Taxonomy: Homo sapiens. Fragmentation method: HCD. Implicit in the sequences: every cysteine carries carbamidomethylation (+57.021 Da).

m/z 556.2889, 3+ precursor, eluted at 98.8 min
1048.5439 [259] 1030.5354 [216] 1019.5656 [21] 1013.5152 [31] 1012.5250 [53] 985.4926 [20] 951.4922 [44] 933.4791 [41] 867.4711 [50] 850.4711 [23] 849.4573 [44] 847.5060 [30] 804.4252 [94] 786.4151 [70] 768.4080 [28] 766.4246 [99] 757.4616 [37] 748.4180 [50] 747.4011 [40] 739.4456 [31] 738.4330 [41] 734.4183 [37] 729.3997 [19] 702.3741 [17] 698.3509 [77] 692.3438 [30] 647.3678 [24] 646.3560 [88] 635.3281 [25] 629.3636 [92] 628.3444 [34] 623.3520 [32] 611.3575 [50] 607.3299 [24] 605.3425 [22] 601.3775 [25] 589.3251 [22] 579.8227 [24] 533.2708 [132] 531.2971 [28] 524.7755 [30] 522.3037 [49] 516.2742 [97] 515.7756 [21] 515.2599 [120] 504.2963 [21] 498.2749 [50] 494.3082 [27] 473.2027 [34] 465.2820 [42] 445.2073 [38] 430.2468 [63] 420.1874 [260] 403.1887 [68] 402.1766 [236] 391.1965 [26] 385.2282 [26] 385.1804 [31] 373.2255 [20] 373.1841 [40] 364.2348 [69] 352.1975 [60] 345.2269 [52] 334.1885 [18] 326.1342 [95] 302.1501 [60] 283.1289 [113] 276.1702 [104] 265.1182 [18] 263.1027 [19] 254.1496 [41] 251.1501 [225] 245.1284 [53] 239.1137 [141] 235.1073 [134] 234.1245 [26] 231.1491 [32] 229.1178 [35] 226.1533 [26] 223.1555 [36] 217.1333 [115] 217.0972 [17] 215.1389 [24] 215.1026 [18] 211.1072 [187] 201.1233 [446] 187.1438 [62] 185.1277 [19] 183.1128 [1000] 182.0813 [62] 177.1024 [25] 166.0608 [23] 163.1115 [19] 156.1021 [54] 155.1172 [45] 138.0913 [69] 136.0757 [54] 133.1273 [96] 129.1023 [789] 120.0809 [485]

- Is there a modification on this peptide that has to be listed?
  No.

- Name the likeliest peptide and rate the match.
  EVDFKPFGTLLHTY - 99%

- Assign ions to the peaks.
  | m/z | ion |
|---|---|
| 182.0813 | y1 |
| 283.1289 | y2 |
| 420.1874 | y3 |
| 533.2708 | y4 |
| 646.3560 | y5 |
| 747.4011 | y6 |
| 804.4252 | y7 |
| 951.4922 | y8 |
| 1048.5439 | y9 |
| 524.7755 | y9²⁺ |
| 229.1178 | b2 |
| 265.1182 | y2-H2O |
| 402.1766 | y3-H2O |
| 515.2599 | y4-H2O |
| 628.3444 | y5-H2O |
| 786.4151 | y7-H2O |
| 933.4791 | y8-H2O |
| 1030.5354 | y9-H2O |
| 515.7756 | y9-H2O²⁺ |
| 579.8227 | y10-H2O²⁺ |
| 211.1072 | b2-H2O |
| 326.1342 | b3-H2O |
| 473.2027 | b4-H2O |
| 698.3509 | b6-H2O |
| 201.1233 | a2 |
| 302.1501 | internal-PFG |
| 334.1885 | internal-LHT-H2O |
| 352.1975 | internal-LHT |
| 364.2348 | internal-LLH |
| 373.2255 | internal-FKP |
| 391.1965 | internal-DFK |
| 430.2468 | internal-KPFG |
| 465.2820 | internal-TLLH |
| 629.3636 | internal-PFGTLL |
| 120.0809 | immonium F |
| 136.0757 | immonium Y |